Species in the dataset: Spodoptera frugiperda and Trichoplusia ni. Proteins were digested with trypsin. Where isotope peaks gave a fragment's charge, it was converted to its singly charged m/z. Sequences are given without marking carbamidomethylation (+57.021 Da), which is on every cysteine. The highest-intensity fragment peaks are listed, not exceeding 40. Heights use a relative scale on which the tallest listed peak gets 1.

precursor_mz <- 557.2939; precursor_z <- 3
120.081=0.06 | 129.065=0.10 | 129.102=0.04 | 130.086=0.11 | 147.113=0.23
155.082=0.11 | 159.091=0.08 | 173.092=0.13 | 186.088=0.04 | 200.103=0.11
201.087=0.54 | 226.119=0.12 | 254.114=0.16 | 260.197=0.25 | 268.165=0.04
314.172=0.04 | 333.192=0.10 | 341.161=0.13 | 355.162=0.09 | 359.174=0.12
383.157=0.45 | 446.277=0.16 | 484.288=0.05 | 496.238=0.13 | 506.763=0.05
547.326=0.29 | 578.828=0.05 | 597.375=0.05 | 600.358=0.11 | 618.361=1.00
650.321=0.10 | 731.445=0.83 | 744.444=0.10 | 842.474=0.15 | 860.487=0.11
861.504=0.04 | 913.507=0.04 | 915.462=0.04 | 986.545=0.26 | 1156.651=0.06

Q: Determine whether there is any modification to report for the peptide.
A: No, none.

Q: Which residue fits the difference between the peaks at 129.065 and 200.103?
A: A residue mass of 71.037, that of alanine (A), matches the observed gap of 71.038.

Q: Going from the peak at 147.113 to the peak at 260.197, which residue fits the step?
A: With a residue mass of 113.084, leucine or isoleucine (L/I) matches the gap of 113.084.

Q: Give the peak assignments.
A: 147.113 (y1), 260.197 (y2), 484.288 (y4), 597.375 (y5), 744.444 (y6), 986.545 (y9), 1156.651 (y11), 578.828 (y11^2+), 129.065 (b2), 200.103 (b3), 129.102 (y1-H2O), 130.086 (y1-NH3), 120.081 (imm. F)

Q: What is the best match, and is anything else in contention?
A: GAAEGQGLGNAFLSHIK
Estimated probability: 99%

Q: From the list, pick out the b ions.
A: b2 and b3.